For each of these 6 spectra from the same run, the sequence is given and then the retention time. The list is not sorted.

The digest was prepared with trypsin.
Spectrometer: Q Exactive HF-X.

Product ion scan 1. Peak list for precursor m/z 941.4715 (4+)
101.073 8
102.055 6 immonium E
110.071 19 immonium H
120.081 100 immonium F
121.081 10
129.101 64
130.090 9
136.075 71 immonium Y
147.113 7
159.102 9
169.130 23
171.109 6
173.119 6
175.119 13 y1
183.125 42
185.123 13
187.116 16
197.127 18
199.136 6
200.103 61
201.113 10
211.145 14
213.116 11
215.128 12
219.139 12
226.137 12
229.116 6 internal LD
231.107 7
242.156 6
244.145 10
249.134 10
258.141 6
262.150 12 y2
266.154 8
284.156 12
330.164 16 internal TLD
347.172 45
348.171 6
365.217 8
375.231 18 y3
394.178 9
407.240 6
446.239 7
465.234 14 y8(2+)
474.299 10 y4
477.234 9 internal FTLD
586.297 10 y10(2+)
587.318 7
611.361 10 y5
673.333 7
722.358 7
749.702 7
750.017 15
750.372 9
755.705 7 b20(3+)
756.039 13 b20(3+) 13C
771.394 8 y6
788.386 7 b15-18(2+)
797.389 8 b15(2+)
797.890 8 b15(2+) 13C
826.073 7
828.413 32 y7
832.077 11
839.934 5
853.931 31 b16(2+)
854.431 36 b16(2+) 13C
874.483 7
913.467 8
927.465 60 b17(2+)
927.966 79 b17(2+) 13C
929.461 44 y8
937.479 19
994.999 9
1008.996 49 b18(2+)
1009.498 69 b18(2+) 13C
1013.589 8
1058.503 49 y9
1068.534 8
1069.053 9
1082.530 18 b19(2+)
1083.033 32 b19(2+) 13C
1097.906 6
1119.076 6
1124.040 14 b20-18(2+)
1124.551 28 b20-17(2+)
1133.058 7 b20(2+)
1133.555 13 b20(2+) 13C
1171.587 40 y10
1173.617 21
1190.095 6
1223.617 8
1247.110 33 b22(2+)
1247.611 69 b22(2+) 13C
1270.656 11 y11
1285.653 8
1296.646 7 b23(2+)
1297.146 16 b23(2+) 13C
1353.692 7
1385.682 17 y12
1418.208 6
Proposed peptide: VSDAREHRQEAGLGSLFYFTLDVLETGC[+57.0215]HVLSR
Probability: 99%
Eluted at 67.8 min

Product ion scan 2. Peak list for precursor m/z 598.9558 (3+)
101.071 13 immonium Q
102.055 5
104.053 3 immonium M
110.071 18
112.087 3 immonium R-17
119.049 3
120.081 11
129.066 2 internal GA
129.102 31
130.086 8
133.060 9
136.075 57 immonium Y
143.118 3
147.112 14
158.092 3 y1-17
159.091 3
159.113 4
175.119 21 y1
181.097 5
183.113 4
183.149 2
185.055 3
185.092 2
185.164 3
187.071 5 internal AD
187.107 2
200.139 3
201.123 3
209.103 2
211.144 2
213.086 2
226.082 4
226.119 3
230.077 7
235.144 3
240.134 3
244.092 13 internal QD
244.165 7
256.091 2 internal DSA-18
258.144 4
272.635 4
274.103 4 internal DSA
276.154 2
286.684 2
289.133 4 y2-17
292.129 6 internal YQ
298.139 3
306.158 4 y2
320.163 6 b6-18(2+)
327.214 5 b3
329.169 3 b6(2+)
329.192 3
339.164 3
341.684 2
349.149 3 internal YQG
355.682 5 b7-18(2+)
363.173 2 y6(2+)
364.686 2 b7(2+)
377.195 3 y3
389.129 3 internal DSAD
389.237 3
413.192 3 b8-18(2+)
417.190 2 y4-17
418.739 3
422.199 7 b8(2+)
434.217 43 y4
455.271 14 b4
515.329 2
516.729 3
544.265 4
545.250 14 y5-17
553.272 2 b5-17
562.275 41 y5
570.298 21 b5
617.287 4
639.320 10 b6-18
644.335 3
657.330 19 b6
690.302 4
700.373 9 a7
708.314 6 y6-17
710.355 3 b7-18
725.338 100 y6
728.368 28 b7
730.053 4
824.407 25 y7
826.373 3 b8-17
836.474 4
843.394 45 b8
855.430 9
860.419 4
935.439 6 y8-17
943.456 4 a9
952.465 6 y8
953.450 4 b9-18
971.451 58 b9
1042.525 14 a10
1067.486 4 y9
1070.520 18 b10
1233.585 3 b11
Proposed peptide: RGLQDSADQVYQGAMR
Probability: 99%
Eluted at 30.0 min

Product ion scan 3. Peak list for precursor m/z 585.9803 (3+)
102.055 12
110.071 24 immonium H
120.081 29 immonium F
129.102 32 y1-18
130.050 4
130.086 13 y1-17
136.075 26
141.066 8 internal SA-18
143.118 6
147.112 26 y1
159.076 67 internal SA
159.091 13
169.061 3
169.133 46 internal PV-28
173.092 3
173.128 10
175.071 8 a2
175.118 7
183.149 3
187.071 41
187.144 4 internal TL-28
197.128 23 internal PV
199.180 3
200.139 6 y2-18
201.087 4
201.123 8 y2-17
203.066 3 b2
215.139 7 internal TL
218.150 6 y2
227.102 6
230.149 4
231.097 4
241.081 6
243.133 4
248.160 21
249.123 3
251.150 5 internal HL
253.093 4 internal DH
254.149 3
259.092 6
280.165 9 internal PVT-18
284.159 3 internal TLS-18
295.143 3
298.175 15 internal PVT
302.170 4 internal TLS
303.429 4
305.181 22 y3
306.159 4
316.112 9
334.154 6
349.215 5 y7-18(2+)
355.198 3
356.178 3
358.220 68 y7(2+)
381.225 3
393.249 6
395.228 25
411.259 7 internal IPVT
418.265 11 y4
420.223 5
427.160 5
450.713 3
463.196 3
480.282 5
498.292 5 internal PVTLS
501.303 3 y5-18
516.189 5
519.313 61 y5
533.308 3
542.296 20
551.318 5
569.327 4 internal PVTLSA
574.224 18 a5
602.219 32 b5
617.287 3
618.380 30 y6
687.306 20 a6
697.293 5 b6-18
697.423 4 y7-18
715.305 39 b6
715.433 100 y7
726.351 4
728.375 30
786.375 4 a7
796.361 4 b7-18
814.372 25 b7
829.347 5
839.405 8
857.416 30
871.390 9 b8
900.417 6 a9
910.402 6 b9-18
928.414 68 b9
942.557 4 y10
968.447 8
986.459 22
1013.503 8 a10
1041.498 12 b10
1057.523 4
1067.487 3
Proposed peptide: DSFDHLVGGIPVTLSAK
Probability: 99%
Probably mixed in: DAEEWFFTK (2+), giving b2 187.071, y2 248.160, b3 316.112, y3 395.228, y4 542.296, y5 728.375, y6 857.416, y7 986.459
Eluted at 55.9 min

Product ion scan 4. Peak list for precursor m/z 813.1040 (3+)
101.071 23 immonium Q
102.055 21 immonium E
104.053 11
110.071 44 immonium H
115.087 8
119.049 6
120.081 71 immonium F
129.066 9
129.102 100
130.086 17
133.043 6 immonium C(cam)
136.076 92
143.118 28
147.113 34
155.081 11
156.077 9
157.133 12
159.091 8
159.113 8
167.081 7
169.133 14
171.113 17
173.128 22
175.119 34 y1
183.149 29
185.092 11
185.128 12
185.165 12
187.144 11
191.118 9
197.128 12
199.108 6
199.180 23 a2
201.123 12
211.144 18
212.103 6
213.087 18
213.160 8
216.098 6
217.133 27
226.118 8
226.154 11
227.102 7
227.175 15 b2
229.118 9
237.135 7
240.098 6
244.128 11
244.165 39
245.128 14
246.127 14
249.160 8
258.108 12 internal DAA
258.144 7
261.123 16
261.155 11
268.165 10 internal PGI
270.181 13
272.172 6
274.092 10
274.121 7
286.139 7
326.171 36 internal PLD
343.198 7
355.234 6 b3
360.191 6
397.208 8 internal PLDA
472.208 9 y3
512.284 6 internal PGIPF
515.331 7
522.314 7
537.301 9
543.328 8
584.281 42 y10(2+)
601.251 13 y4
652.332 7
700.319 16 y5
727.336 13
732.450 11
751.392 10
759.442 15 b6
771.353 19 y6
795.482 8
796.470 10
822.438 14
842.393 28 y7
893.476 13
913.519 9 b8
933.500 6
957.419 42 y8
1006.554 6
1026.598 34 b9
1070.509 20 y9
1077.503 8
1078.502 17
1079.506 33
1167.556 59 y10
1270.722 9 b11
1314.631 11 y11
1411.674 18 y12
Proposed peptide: LLQEKFPGIPFPLDAAVEC[+57.0215]HR
Probability: 90%
Eluted at 58.9 min

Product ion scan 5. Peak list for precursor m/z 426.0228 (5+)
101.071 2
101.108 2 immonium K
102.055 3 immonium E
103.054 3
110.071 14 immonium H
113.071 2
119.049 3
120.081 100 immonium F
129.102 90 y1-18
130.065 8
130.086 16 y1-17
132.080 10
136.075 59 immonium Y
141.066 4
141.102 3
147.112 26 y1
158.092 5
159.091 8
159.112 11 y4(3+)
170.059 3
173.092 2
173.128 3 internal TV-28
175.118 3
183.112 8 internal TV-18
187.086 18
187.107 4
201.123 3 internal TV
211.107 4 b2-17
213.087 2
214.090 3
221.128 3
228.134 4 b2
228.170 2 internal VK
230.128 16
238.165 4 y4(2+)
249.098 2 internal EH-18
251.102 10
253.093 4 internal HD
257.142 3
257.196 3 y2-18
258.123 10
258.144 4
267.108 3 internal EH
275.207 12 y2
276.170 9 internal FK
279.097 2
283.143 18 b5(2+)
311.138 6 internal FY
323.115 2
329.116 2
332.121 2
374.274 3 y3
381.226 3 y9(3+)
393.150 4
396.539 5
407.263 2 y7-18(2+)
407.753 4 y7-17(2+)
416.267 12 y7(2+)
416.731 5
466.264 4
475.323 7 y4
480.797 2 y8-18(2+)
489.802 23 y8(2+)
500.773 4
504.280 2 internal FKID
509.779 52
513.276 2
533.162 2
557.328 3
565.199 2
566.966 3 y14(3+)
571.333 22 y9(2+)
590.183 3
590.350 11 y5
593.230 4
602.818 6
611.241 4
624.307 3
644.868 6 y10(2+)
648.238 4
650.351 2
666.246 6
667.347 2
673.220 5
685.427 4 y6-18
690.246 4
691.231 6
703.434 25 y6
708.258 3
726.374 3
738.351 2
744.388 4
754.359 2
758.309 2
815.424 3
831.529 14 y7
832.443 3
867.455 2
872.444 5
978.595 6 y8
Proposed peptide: LNAEHDGTFYFKIDTVKK
Probability: 99%
Eluted at 30.9 min

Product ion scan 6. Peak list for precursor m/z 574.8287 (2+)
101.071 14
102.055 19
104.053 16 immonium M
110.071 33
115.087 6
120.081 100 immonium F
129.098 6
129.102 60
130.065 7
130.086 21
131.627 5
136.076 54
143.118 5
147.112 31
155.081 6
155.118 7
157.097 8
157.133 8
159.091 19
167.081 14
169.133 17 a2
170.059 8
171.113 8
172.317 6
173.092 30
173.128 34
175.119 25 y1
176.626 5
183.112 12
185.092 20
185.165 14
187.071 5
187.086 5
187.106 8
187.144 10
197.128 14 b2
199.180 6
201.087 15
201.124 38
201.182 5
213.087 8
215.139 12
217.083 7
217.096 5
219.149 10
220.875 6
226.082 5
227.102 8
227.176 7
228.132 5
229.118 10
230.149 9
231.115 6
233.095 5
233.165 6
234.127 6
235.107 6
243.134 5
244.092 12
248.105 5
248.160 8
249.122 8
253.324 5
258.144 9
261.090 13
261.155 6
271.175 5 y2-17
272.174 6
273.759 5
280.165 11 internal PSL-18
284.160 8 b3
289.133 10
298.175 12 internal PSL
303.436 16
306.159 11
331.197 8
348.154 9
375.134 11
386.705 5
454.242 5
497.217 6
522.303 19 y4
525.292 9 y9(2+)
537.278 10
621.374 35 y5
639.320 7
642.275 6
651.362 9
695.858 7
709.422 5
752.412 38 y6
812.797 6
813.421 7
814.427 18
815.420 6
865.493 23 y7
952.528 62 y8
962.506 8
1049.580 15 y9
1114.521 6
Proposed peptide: VPSLMVSFLR
Probability: 99%
Eluted at 62.4 min